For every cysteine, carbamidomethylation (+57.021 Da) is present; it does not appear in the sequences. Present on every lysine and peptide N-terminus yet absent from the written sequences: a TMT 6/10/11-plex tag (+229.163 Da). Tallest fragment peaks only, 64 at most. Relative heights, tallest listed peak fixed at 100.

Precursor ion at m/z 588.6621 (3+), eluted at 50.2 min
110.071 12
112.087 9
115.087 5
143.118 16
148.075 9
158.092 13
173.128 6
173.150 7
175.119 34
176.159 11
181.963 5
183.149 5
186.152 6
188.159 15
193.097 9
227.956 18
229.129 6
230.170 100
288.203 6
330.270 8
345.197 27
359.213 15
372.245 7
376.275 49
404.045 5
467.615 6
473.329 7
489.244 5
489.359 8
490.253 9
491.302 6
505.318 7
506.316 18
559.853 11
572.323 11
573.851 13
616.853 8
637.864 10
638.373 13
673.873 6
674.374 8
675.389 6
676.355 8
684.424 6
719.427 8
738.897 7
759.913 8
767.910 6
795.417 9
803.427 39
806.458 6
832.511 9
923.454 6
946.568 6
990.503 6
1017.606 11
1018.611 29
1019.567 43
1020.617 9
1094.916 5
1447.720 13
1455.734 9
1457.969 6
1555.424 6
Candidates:
* EMVSLKEENAR - confident, 99%
Modified residues: only the fixed ones | Chemical formula: C69[13C]8H132N18[15N]2O24S | Calculated monoisotopic mass: 1762.9653 Da | Precursor mass error: -0.5 ppm | Intensity explained: 30% | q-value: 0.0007 | Source protein: non-specific serine/threonine protein kinase (sti, M9PI41) | Location: 1176-1186 | Species: Drosophila melanogaster | Measured neutral mass: 1762.964 Da
Peak assignments: 112.087 immonium R-NH3, 158.092 y(1)-NH3, 175.119 y(1), 229.129 y(2)-NH3, 230.170 intact tag, 359.213 b(1), 489.244 y(4), 490.253 b(2), 573.851 b(6)^2, 637.864 y(9)^2, 638.373 b(7)^2, 676.355 b(4), 759.913 b(9)^2

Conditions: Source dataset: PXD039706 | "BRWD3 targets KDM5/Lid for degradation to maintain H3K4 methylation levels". The sample under study is from Drosophila melanogaster. Recorded for this sample: material: embryos; time: 18-24 h after egg laying; extract: anti-HA immunoprecipitation; mixed conditions: BRWD3-HA IP and Oregon-R control IP, 3 replicates each. The sample was digested using trypsin. How were the spectra acquired? On Orbitrap Fusion, using HCD.